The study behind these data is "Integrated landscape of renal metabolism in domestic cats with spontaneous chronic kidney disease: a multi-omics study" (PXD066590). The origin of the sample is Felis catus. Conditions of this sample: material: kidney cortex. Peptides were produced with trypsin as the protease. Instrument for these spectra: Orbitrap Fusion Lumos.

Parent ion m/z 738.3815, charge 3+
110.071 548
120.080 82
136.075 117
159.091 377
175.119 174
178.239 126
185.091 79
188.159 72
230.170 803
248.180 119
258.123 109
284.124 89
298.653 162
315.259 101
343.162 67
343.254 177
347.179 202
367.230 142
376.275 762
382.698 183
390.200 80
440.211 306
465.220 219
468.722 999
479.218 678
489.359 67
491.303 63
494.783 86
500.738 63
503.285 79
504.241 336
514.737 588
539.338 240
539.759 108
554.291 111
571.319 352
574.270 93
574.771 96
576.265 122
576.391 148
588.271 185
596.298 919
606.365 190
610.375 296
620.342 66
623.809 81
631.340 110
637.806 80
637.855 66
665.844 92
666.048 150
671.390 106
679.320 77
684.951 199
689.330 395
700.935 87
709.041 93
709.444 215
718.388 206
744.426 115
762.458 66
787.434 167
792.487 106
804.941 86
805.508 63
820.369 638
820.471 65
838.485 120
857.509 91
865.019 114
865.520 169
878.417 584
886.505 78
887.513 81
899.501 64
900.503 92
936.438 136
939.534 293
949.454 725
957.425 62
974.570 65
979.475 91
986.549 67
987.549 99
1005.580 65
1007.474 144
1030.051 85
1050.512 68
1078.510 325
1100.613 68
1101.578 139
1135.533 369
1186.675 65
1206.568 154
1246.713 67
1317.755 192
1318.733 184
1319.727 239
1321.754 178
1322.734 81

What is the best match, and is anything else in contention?
(tmt)-QSEDMHAFVTEVAYK(tmt), probability 0.99

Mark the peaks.
immonium H 110.071, immonium F 120.080, immonium Y 136.075, intact tag 230.170, y1 376.275, b6^2 479.218, b7^2 514.737, y2 539.338, b8^2 588.271, y3 610.375, y9-NH3^2 620.342, b9^2 637.806, b10-H2O^2 679.320, b4 689.330, y4 709.444, b5 820.369, y5-H2O 820.471, y5 838.485, y6 939.534, b6 957.425